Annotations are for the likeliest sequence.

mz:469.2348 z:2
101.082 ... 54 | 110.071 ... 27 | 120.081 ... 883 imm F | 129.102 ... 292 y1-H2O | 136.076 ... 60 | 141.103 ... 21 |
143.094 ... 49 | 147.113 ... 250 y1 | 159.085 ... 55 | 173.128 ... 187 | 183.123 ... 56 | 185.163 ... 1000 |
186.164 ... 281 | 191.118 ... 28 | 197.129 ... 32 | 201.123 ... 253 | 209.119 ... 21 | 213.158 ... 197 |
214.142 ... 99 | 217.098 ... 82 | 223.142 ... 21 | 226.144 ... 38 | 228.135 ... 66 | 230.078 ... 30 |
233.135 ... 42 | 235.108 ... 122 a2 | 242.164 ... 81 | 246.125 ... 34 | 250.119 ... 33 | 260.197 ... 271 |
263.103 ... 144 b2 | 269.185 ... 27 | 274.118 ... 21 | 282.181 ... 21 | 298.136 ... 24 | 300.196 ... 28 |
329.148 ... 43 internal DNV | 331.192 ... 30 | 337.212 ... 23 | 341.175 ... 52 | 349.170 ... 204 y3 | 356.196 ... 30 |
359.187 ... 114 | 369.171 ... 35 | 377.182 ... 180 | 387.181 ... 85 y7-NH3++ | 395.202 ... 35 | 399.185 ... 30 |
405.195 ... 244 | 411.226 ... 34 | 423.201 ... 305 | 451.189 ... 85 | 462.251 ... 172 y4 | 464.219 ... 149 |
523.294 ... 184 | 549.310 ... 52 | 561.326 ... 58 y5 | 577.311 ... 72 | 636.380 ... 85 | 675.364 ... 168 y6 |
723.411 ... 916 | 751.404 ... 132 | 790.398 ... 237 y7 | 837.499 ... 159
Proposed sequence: FDNVISDK 99%
Specificity: one end was not made by the enzyme; Residues whose order the peaks leave open: S6-D7

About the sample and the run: Protease used: trypsin.